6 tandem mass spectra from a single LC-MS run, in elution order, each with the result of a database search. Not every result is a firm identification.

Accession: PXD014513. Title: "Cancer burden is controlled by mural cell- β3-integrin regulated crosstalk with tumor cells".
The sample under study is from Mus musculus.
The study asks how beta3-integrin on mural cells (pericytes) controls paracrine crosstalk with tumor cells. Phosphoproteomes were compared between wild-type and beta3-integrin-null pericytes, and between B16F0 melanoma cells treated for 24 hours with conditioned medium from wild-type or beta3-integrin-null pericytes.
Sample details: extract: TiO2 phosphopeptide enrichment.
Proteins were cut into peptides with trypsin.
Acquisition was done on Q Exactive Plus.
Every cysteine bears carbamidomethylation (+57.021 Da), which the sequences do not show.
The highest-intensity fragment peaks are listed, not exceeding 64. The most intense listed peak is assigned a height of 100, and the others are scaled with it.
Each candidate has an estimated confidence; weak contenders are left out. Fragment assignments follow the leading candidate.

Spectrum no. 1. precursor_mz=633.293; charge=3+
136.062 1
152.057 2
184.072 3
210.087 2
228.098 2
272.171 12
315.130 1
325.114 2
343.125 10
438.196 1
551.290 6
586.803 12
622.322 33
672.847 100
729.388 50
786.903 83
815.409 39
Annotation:
272.171,y2
551.290,y10 2+
586.803,y11 2+
622.322,y12 2+
672.847,y13 2+
729.388,y14 2+
786.903,y15 2+
815.409,y16 2+
228.098,b3-H3PO4
343.125,b4-H3PO4
Best candidate: S(+79.97)TGDITAAGVTEASREPR, more likely than not, 65%; ST(+79.97)GDITAAGVTEASREPR, less likely, 20%
The peaks do not settle the modification site.

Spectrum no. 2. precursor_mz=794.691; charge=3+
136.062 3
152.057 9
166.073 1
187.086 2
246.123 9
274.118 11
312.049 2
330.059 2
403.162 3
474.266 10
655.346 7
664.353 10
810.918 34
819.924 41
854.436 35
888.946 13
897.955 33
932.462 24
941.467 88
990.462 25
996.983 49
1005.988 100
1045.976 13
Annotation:
474.266,y4
990.462,y18 2+
274.118,b2
403.162,b3
655.346,y12-H3PO4 2+
810.918,y15-H3PO4 2+
854.436,y16-H3PO4 2+
897.955,y17-H3PO4 2+
941.467,y18-H3PO4 2+
1005.988,y19-H3PO4 2+
1045.976,y19-H2O 2+
246.123,a2
Best candidate: SWESSSPVDRPELEAAS(+79.97)PTTR, about even, 50%; SWESSS(+79.97)PVDRPELEAASPTTR, about even, 40%
The peaks do not settle the modification site.

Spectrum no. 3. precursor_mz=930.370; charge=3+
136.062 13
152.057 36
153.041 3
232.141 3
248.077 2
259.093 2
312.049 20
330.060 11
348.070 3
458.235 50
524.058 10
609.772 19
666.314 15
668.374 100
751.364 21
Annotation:
232.141,y2
458.235,y4
668.374,y6
259.093,internal EE
Best candidate: ESEEVSDSELEQTDS(+79.97)CTDPLPEGR, less likely, 15%; ESEEVSDSELEQTDSCT(+79.97)DPLPEGR, less likely, 15%; ES(+79.97)EEVSDSELEQTDSCTDPLPEGR, less likely, 10%; ESEEVS(+79.97)DSELEQTDSCTDPLPEGR, less likely, 5%; something else, about even, 55%
The peaks do not settle the modification site.

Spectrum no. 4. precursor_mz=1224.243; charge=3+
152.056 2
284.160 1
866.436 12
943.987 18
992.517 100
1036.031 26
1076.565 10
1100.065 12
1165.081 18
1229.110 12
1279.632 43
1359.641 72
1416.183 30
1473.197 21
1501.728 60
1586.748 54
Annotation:
866.436,y7
1076.565,y9
943.987,y16 2+
992.517,y17 2+
1036.031,y18 2+
1100.065,y19 2+
1229.110,y21 2+
1279.632,y22 2+
1359.641,y23 2+
1416.183,y24 2+
1473.197,y25 2+
1501.728,y26 2+
1586.748,y28-H3PO4 2+
284.160,b3-H2O
Best candidate: ITSVS(+79.97)TGNLCTEEQSPPPRPEAYPIPTQTYTR, about even, 40%; ITSVST(+79.97)GNLCTEEQSPPPRPEAYPIPTQTYTR, less likely, 30%; ITS(+79.97)VSTGNLCTEEQSPPPRPEAYPIPTQTYTR, less likely, 10%; something else, less likely, 20%
The peaks do not settle the modification site.

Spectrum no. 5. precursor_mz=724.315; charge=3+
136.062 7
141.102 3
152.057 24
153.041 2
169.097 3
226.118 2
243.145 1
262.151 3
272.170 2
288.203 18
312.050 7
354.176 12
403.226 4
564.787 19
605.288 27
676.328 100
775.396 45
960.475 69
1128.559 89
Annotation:
288.203,y2
403.226,y3
605.288,y5
676.328,y6
775.396,y7
960.475,y9
1128.559,y11
564.787,y11 2+
141.102,internal PA-CO
169.097,internal PA
226.118,internal PAG
354.176,internal PAGQ
Best candidate: ACSDS(+79.97)LESIPAGQVASDDLR, less likely, 35%; ACSDSLES(+79.97)IPAGQVASDDLR, less likely, 30%; ACS(+79.97)DSLESIPAGQVASDDLR, less likely, 25%
The peaks do not settle the modification site.

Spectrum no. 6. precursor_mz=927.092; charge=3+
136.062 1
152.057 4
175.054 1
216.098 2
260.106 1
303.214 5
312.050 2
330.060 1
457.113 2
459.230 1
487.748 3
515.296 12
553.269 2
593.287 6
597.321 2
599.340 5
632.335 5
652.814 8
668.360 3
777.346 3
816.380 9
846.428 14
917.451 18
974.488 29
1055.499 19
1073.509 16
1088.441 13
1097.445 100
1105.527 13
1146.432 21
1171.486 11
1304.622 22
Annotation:
632.335,y5
917.451,y8
459.230,y8 2+
1171.486,y10
216.098,b2
1073.509,y10-H3PO4
Best candidate: SQLPTLEQDGGTPNAVSS(+79.97)PGMSQELR, about even, 50%; SQLPTLEQDGGTPNAVS(+79.97)SPGMSQELR, less likely, 10%; something else, about even, 40%
The peaks do not settle the modification site.